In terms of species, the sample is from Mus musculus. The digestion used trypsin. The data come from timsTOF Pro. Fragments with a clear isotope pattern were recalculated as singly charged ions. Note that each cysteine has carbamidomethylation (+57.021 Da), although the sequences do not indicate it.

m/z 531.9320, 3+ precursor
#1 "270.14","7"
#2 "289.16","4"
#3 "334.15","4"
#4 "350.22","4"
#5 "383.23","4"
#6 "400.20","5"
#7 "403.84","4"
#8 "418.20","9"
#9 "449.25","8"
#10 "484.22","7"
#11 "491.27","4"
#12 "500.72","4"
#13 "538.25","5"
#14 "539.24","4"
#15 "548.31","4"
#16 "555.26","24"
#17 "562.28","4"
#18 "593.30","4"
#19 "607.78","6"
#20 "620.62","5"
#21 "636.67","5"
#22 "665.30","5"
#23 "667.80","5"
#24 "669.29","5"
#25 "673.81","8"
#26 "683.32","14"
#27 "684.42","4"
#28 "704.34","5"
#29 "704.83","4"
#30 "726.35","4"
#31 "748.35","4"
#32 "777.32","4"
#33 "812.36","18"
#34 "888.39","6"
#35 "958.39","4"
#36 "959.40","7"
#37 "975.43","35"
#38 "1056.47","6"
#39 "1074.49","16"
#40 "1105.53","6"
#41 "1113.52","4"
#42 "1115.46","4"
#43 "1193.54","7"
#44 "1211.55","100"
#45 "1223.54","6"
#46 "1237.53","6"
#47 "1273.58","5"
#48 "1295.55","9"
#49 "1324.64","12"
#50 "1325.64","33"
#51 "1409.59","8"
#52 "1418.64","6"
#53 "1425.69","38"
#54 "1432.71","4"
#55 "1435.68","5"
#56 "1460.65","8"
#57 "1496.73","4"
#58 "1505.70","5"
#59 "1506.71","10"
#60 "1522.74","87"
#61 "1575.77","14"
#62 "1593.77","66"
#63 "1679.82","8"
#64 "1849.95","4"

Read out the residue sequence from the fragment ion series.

Neutral precursor mass: 1592.774 Da, from m/z 531.9320 at charge 3+.

In the y series, reading runs from the C-terminus and begins at water plus a proton (19.018):
y2 289.16: +270.14 = a gap that could be N + R
y3 418.20: +129.04 = E
y4 555.26: +137.06 = H
y5 683.32: +128.06 = Q
y6 812.36: +129.04 = E
y7 975.43: +163.07 = Y
y8 1074.49: +99.06 = V
y9 1211.55: +137.06 = H
y10 1324.64: +113.09 = L/I
y11 1425.69: +101.05 = T
y12 1522.74: +97.05 = P
Mass difference, last y ion to MH+: 71.04 = A

b series | from N-terminus | start H+ (1.007):
b(n) 270.14: +269.13 = residues left unassigned
b(n) 383.23: +113.09 = L/I

Putting the steps together: APTLHVYEQHE[270.14]. This is not a full sequence. Mass does not tell L from I, so L stands for either.

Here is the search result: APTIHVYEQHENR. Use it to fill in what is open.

Gap 270.14 -> NR (270.144)
Its calculated mass is 1592.770 Da, and the precursor gives 1592.774.

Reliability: 0.99
Fragment ions:
mz,ion
270.14,b3
289.16,y2
350.22,internal-IHV
383.23,b4
400.20,internal-HVY
418.20,y3
449.25,internal-PTIH
555.26,y4
665.30,y5-H2O
683.32,y5
704.34,y11-H2O^2
704.83,y11-NH3^2
812.36,y6
958.39,y7-NH3
975.43,y7
1074.49,y8
1193.54,y9-H2O
1211.55,y9
1324.64,y10
1425.69,y11
1505.70,y12-NH3
1522.74,y12
1593.77,p